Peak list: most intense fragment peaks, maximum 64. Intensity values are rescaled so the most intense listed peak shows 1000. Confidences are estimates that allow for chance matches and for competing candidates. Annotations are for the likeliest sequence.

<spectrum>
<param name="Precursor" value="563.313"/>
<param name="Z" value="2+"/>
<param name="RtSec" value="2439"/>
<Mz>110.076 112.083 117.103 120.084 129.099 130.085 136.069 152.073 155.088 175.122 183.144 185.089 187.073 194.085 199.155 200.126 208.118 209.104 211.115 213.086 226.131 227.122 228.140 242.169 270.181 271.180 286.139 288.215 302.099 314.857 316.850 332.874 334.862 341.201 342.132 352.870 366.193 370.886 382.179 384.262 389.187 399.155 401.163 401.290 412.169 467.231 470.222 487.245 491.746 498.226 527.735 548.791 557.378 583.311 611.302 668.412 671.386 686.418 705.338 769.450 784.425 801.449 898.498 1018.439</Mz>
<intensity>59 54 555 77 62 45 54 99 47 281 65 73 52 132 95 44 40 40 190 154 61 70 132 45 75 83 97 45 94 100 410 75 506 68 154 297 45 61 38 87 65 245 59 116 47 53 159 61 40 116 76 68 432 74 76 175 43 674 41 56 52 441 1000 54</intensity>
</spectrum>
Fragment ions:
y1: 175.122
y3: 401.290
y5: 557.378
y6: 686.418
y7: 801.449
y8: 898.498
y2-NH3: 271.180
y3-NH3: 384.262
y6-H2O: 668.412
y7-NH3: 784.425
internal GVL: 270.181
internal EGV: 286.139
internal DEG: 302.099
internal PDE: 342.132
internal PDEG: 399.155
internal PDEGVL: 611.302
Top hit: VQPDEGVLIR, confident, 99%
Mods: none; Explained intensity: 45%; Cleavages seen: 6 of 9; Source protein: Glucose-6-phosphate 1-dehydrogenase (zwf, Q8NQ63); Protein's organism: Corynebacterium glutamicum; Residues whose order the peaks leave open: V1-Q2, G6-V7

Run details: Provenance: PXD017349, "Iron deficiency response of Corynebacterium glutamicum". This sample is of Corynebacterium glutamicum ATCC 13032 origin. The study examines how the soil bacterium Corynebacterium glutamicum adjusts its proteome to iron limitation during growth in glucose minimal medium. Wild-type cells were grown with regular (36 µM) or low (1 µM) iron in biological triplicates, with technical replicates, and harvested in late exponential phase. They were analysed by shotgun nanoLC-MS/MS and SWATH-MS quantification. Recorded for this sample: strain: ATCC 13032; genotype: wild type; material: cells; medium: glucose minimal medium; time: late exponential phase; treatment: regular iron; dose: 36 µM iron. Protein cleavage by trypsin. Measurements were performed with TripleTOF 6600 as the instrument.